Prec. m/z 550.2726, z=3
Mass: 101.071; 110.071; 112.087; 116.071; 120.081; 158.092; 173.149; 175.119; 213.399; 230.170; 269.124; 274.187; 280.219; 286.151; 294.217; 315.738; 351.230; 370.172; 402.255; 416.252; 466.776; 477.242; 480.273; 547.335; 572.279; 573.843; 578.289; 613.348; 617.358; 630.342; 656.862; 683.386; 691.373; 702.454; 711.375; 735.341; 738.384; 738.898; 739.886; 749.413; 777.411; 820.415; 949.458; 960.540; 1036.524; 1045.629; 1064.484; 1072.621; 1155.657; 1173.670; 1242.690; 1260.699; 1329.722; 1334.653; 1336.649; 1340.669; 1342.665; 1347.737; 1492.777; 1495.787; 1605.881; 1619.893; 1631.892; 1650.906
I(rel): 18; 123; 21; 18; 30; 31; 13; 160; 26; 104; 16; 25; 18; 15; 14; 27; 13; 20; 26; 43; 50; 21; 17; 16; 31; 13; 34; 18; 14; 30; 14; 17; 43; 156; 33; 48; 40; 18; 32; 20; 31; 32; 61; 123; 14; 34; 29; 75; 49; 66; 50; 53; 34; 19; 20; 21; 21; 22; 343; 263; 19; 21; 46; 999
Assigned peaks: 175.119 -> y1 +R | 572.279 -> y5 | 735.341 -> y6 +Y | 630.342 -> b4 | 777.411 -> b5 +F | 158.092 -> y1-NH3 | 370.172 -> y3-NH3 | 749.413 -> a5 | 101.071 -> imm Q | 110.071 -> imm H | 112.087 -> imm R-NH3 | 120.081 -> imm F | 230.170 -> whole tag
Proposed sequence: (tmt)-QGQSFHYGQPDR (prob. 90%)
PTMs: a TMT 6/10/11-plex tag on the N-terminus; Precursor mass error: +0.2 ppm; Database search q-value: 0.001; Precursor neutral mass: 1647.796 Da

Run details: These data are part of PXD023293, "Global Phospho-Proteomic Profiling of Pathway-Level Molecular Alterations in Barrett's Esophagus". Material from Homo sapiens was analysed. Conditions of this sample: material: esophageal biopsy; multiplexed: Barrett's esophagus, paired adjacent normal and non-Barrett's control biopsies. Cleavage enzyme: trypsin. For these measurements the instrument was Q Exactive HF-X. Where isotope peaks gave a fragment's charge, it was converted to its singly charged m/z.